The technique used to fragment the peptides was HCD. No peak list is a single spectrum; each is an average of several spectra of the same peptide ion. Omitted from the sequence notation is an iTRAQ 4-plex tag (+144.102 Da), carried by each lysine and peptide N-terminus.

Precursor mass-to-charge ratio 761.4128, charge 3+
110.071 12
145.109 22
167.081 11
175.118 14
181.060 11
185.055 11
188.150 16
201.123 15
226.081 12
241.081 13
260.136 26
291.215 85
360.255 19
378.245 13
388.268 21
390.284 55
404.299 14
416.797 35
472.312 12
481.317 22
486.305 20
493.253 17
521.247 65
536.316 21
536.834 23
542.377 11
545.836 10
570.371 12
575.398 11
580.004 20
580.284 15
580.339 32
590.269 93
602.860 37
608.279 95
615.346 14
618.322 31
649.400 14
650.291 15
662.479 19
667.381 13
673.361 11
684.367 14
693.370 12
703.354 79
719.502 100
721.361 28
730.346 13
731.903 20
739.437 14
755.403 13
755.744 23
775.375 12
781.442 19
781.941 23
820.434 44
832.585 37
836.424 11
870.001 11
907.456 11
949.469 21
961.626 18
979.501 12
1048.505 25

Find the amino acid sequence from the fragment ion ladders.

Precursor at m/z 761.4128 and 3+, hence neutral mass 2281.217 Da.

y fragments, read from the C-terminus, starting with one water and one proton (19.018):
y1 291.215: +272.197 = K(+144.10)
y2 390.284: +99.069 = V
y3 662.479: +272.195 = K(+144.10)
y4 719.502: +57.023 = G
y5 832.585: +113.083 = L/I
y6 961.626: +129.041 = E
Difference between MH+ and the last y ion: 1320.60 = an unread stretch

The b series is read from the N-terminus and starts from a proton (1.007):
b1 260.136: +259.129 = D with the terminal +144.10
b3 521.247: +261.111 = possibly F + N
b4 608.279: +87.032 = S
b5 721.361: +113.082 = L/I
b6 820.434: +99.073 = V
b7 949.469: +129.035 = E

Joining the ladders at b 949.469 and y 961.626: 372.14 = an unread stretch

That gives D[261.111]SLVE[372.14]ELGKVK; these steps do not settle the rest. Mass does not tell L from I, so L stands for either.

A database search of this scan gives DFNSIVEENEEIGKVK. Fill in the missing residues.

- FN: calculated 261.111, observed 261.111
- ENE: calculated 372.128, observed 372.14
Total: 2281.217 Da calculated, 2281.217 Da from the precursor.

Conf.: confident
Fragment ions:
719.502,y4
608.279,b4
590.269,b4-H2O
291.215,y1
703.354,b5-H2O
521.247,b3
390.284,y2
820.434,b6
832.585,y5
602.860,y8²⁺
416.797,y5²⁺
721.361,b5
260.136,b1
536.834,y7-H2O²⁺
755.744,prec-H2O³⁺ iso1
781.941,y11²⁺ iso1
145.109,whole tag
481.317,y6²⁺
949.469,b7
731.903,y10²⁺
662.479,y3
781.442,y11²⁺
360.255,y4²⁺
961.626,y6
493.253,a3
201.123,internal-SI
580.284,a4
755.403,prec-H2O³⁺
667.381,y9²⁺
472.312,y6-H2O²⁺
693.370,a5
542.377,internal-IGKV
545.836,y7²⁺